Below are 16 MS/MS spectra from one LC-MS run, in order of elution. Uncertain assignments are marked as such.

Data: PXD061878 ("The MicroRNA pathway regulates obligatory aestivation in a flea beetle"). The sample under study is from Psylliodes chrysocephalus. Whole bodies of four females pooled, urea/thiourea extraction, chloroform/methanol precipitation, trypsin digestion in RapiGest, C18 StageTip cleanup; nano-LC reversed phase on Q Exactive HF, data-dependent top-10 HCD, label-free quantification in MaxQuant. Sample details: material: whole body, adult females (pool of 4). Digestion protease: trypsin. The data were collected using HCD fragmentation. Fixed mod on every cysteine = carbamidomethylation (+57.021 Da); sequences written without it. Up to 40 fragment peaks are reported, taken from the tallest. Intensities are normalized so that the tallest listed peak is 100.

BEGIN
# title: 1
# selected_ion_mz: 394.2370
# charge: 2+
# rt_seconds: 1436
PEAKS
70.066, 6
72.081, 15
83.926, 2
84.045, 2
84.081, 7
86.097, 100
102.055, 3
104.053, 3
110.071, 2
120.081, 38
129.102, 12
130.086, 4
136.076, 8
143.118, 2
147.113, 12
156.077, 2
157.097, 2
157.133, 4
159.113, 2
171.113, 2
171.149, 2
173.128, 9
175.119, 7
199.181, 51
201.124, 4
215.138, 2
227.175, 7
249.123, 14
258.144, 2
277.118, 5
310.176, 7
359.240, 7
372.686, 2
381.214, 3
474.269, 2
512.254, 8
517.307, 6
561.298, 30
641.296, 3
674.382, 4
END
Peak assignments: immonium V 72.081, immonium K-NH3 84.081, immonium L/I 86.097, y1-H2O 129.102, y1-NH3 130.086, y1 147.113, int(LS-CO) 173.128, a2 199.181, int(LS) 201.124, b2 227.175, y4 474.269, y5 561.298, y6 674.382
Matches:
#1 ILSNVNK, 60%
#2 LISDAIR, 5%
Another sequence also explains some of the peaks.

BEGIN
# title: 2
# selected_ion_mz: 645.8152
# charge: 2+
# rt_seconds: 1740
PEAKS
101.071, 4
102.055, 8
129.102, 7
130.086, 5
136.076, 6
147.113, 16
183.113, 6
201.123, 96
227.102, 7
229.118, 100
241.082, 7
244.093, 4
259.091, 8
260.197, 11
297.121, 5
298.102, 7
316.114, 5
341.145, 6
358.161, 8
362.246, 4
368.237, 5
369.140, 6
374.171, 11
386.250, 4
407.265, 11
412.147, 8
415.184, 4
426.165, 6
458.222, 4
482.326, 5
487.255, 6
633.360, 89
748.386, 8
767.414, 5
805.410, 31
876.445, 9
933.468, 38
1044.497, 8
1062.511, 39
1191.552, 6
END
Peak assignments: immonium E 102.055, y1-H2O 129.102, y1-NH3 130.086, y1 147.113, a2 201.123, int(PE) 227.102, b2 229.118, int(EE-H2O) 241.082, int(AGD) 244.093, int(EE) 259.091, y2 260.197, int(EEG-H2O) 298.102, int(EEG) 316.114, int(AGDP) 341.145, b3 358.161, int(PEF) 374.171, y3 407.265, b4 415.184, int(PEFI) 487.255, y5 633.360, y6 748.386, y7 805.410, y8 876.445, y9 933.468, y10-H2O 1044.497, y10 1062.511, y11 1191.552
Matches:
#1 VEEGAGDPEFIK, 99%

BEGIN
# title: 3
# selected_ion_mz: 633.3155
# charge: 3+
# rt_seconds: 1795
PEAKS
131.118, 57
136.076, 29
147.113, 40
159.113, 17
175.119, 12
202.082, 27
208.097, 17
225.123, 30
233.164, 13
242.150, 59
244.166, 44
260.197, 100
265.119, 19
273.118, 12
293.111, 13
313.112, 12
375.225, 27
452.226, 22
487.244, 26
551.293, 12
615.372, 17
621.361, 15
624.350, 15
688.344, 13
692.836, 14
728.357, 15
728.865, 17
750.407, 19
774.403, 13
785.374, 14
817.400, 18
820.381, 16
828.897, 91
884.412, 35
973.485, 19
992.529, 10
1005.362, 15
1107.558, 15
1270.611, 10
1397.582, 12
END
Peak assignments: immonium Y 136.076, y1 147.113, int(SN) 202.082, b2-NH3 225.123, b2 242.150, y2 260.197, int(SNA) 273.118, y3 375.225, y5 621.361, y11++ 692.836, y12++ 728.357, y12++ iso1 728.865, y6 750.407, y13++ 785.374, y14-NH3++ 820.381, y14++ 828.897, y15-NH3++ 884.412, y8 992.529, y9 1107.558, y10 1270.611
Matches:
#1 LQSNANYDNKEFVDLK, 99%

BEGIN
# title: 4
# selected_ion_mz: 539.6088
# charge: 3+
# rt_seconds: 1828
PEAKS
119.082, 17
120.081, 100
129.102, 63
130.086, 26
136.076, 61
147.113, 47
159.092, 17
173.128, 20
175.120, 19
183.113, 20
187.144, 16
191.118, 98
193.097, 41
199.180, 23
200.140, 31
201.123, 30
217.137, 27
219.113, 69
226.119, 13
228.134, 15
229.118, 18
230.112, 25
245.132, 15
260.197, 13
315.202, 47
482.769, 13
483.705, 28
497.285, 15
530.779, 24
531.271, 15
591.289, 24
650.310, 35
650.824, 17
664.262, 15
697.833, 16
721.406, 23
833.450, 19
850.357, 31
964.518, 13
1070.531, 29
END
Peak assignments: immonium F 120.081, y1-H2O 129.102, y1-NH3 130.086, y1 147.113, a2 191.118, y2-H2O 200.140, y2-NH3 201.123, b2 219.113, int(TQ) 230.112, y3 315.202, y11-NH3++ 591.289, y10 1070.531
Matches:
#1 AFVTQSDATMHLPAK, 90%

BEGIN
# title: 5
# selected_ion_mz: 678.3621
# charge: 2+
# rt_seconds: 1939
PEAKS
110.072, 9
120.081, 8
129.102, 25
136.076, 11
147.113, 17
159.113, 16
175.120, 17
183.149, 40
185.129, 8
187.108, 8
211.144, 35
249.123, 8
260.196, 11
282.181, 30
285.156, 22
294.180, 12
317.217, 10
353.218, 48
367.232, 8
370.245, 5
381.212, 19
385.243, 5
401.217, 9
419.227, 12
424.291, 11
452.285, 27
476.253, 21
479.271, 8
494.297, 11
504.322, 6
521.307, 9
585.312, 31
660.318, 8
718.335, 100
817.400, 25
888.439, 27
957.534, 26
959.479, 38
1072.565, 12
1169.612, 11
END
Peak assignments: a2 159.113, y1 175.120, b2 187.108, int(PLA) 282.181, int(PLAA) 353.218, int(PLAAV) 452.285, b6-H2O 521.307, y11++ 585.312, y6 718.335, y7 817.400, y8 888.439, y9 959.479, y10 1072.565, y11 1169.612
Matches:
#1 SVPLAAVPTSEER, 99%

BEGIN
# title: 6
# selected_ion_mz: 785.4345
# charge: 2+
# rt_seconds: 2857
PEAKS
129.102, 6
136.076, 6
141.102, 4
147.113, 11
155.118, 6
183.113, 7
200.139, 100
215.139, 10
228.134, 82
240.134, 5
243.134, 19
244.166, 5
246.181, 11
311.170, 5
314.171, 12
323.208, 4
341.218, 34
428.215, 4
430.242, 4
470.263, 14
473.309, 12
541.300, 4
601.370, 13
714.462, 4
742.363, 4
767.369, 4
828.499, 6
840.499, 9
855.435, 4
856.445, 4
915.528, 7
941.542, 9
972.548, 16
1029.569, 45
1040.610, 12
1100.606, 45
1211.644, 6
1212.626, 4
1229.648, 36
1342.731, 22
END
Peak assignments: y1-H2O 129.102, y1 147.113, a2 200.139, int(LE-CO) 215.139, b2 228.134, int(LE) 243.134, y2 246.181, int(LEA) 314.171, b3-H2O 323.208, b3 341.218, b4 470.263, y4 473.309, b5 541.300, y5 601.370, y7 828.499, y8 915.528, y9 972.548, y10 1029.569, y11 1100.606, y12-H2O 1211.644, y12-NH3 1212.626, y12 1229.648, y13 1342.731
Matches:
#1 NILEAGGSNIQNIVK, 99%

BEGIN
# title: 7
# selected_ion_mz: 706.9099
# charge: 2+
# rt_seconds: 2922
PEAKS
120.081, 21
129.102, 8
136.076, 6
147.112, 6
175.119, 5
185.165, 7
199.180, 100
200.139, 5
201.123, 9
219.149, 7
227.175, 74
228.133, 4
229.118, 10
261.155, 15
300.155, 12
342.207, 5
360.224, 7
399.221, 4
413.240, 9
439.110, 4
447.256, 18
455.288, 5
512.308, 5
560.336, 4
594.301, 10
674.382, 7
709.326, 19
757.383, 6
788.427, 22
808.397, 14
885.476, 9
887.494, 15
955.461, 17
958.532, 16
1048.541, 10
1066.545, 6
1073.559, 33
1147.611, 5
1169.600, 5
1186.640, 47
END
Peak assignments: y1-H2O 129.102, y1 147.112, a2 199.180, int(NL-CO) 200.139, int(LS) 201.123, b2 227.175, int(NL) 228.133, int(ID) 229.118, y2 261.155, int(IDA) 300.155, y3 360.224, int(IDAV) 399.221, int(IIDA) 413.240, y4 447.256, b4 455.288, y5 560.336, y6 674.382, y7 788.427, y8 887.494, y9 958.532, y10 1073.559, y11 1186.640
Matches:
#1 IIIDAVNNLSVNK, 99%

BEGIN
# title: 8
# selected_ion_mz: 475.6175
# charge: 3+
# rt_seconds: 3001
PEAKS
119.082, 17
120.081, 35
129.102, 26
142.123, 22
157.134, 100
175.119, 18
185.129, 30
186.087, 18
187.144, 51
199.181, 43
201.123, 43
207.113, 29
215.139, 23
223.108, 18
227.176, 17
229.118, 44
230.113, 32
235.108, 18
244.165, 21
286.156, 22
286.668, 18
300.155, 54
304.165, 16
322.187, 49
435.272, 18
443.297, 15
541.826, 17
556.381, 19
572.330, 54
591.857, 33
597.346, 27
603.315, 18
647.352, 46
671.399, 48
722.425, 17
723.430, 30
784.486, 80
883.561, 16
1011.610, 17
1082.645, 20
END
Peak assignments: immonium F 120.081, y1 175.119, a2 187.144, b2 215.139, y4++ 286.668, y2 322.187, y3 435.272, y9++ 541.826, y4 572.330, y10-NH3++ 597.346, y5 671.399, y6 784.486, y8 1011.610, y9 1082.645
Matches:
#1 ITQANILVHIFR, 99%

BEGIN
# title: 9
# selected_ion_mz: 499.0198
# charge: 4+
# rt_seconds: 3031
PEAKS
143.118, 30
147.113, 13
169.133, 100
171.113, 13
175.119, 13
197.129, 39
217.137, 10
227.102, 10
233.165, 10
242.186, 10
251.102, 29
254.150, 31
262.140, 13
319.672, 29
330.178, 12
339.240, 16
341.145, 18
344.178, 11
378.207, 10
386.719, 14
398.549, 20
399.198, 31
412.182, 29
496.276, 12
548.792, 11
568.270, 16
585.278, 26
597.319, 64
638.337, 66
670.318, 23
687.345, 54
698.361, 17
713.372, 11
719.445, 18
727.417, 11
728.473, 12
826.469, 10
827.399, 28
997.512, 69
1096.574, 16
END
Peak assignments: int(GI-CO) 143.118, y1 147.113, int(PV-CO) 169.133, int(GI) 171.113, int(PV) 197.129, int(PE) 227.102, int(PVG) 254.150, y2 262.140, int(PEN) 341.145, b6++ 344.178, y10+++ 398.549, y3 399.198, int(PENA) 412.182, int(PVGIE) 496.276, y9++ 548.792, y4 585.278, y10++ 597.319, b6-NH3 670.318, b6 687.345, y5 698.361, y6 827.399, y8 997.512, y9 1096.574
Matches:
#1 FKPENALPVGIEIWHDK, 99%

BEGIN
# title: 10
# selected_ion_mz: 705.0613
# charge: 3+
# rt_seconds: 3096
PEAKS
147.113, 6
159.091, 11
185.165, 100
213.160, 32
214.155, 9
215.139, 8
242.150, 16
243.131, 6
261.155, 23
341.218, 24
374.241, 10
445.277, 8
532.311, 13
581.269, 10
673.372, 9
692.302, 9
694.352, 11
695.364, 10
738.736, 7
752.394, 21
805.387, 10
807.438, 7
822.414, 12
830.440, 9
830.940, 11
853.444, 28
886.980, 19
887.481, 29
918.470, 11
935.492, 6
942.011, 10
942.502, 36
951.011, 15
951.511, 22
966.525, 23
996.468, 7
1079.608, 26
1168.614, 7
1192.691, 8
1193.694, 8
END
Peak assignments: y1 147.113, a2 185.165, b2 213.160, int(IQ-CO) 214.155, int(LT) 215.139, int(IQ) 242.150, y2 261.155, b3 341.218, y3 374.241, y4 445.277, y5 532.311, y7 752.394, y15++ 830.440, y15++ iso1 830.940, y8 853.444, y16++ 886.980, y16++ iso1 887.481, y17-H2O++ 942.011, y17-NH3++ 942.502, y17++ 951.011, y17++ iso1 951.511, y9 966.525, y10 1079.608, y11 1192.691, y11 iso1 1193.694
Matches:
#1 VIQIENSHIILTGYSALNK, 99%

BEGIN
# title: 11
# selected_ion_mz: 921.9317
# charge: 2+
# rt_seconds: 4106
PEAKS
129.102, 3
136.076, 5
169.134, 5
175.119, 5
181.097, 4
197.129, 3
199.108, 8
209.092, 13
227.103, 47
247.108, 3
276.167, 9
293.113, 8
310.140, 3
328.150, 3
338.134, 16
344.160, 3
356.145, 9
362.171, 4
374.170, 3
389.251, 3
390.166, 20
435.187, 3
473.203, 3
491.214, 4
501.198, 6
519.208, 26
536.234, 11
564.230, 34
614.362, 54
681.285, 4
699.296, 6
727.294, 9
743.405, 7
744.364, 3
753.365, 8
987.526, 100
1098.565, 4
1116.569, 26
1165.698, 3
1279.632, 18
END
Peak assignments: immonium Y 136.076, y1 175.119, a2 181.097, int(PE-CO) 199.108, b2 209.092, int(PE) 227.103, y2 276.167, int(EY) 293.113, a3 310.140, b3 338.134, int(EPE) 356.145, int(EPF) 374.170, y3 389.251, int(PEY) 390.166, b4 435.187, int(EPEY) 519.208, a5 536.234, b5 564.230, y5 614.362, a6 699.296, b6 727.294, y6 743.405, y12-H2O++ 744.364, y12++ 753.365, y8 987.526, y9-H2O 1098.565, y9 1116.569, y10 1279.632
Matches:
#1 (pyro)-QPEPEYEPFEPQITR, 99%

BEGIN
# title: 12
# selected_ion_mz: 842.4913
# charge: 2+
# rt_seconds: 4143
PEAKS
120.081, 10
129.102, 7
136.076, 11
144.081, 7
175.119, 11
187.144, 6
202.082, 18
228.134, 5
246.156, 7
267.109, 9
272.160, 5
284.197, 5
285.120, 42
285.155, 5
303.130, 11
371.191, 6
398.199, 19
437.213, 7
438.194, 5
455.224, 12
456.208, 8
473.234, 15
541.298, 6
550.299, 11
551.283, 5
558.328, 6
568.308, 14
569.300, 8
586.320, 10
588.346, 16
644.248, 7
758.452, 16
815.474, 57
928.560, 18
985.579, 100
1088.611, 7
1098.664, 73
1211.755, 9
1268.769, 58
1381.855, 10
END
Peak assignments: y1 175.119, b2 202.082, int(GLG) 228.134, y2 246.156, int(TIG) 272.160, int(IGI) 284.197, b3-H2O 285.120, int(GLGG) 285.155, b3 303.130, b5-H2O 455.224, b5-NH3 456.208, b5 473.234, a6 558.328, b6-H2O 568.308, b6 586.320, y6 588.346, y8 758.452, y9 815.474, y10 928.560, y11 985.579, y12 1098.664, y13 1211.755, y14 1268.769, y15 1381.855
Matches:
#1 NSTIGIIGLGGIGTAIAR, 99%

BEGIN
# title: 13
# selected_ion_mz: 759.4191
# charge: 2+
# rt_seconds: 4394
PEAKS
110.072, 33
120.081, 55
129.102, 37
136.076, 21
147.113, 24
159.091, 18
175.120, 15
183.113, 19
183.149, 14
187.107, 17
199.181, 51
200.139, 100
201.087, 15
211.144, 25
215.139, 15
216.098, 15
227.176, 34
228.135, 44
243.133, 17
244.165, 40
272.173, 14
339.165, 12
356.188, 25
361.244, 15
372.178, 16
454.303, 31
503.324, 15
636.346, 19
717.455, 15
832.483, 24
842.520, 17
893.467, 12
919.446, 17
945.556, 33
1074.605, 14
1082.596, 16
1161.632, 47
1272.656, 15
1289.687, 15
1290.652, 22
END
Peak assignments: immonium F 120.081, y1-H2O 129.102, y1 147.113, b2 201.087, y2 244.165, y4 454.303, y7 842.520
Matches:
#1 EAFTNIQFLPLPK, 80%

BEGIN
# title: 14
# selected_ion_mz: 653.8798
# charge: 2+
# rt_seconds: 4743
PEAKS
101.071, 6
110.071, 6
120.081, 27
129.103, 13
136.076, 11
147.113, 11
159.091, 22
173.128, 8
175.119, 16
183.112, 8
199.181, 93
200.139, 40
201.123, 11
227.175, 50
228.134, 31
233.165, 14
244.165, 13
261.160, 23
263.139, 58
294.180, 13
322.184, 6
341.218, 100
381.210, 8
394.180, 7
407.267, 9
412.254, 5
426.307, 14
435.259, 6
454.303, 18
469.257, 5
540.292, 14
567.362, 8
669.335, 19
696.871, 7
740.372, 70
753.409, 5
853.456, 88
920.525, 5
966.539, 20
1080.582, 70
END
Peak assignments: immonium F 120.081, y1 175.119, a2 199.181, int(IN-CO) 200.139, b2 227.175, int(IN) 228.134, y2 322.184, b3 341.218, int(NIIA) 412.254, a4 426.307, b4 454.303, y3 469.257, y4 540.292, y5 669.335, y6 740.372, y7 853.456, y8 966.539, y9 1080.582
Matches:
#1 IINIIAEAFFR, 99%

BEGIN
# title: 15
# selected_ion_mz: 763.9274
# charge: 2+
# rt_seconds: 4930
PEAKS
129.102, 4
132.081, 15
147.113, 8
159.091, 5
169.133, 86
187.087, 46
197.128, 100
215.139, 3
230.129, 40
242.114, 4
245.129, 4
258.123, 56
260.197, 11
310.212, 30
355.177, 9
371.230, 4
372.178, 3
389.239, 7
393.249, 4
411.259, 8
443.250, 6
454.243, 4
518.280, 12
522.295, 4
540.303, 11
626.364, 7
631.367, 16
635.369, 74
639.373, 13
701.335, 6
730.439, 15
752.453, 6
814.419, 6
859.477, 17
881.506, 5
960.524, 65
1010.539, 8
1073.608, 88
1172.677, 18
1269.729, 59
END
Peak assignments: y1-H2O 129.102, y1 147.113, immonium W 159.091, int(PV-CO) 169.133, int(PV) 197.128, int(IT) 215.139, a2 230.129, b2 258.123, y2 260.197, int(PVI) 310.212, b3 355.177, y3-H2O 371.230, int(IEE) 372.178, y3 389.239, int(PVIT) 411.259, int(VITE) 443.250, b4 454.243, y4 518.280, int(PVITE) 540.303, y11-H2O++ 626.364, y5 631.367, y11++ 635.369, int(PVITEV) 639.373, y6 730.439, y7 859.477, y8 960.524, y9 1073.608, y10 1172.677, y11 1269.729
Matches:
#1 AWPVITEVIEELK, 99%

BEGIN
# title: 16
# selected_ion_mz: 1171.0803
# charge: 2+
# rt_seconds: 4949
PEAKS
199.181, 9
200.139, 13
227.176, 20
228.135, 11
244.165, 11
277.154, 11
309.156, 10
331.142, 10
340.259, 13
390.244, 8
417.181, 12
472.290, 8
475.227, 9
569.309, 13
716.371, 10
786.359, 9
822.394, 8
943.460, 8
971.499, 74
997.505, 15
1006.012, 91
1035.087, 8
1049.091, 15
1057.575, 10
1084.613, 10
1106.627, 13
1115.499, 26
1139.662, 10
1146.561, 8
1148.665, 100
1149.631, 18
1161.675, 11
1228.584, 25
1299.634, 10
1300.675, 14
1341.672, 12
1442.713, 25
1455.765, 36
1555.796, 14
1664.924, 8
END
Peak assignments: int(PPN) 309.156, b3 331.142, int(PPNFL) 569.309, b7 786.359, y8 943.460, y18-NH3++ 997.505, y18++ 1006.012, y10 1115.499, y11 1228.584, y12 1341.672, y13 1442.713, y14 1555.796
Matches:
#1 LGCPPNFLTIIGDDFYGNTVK, 90%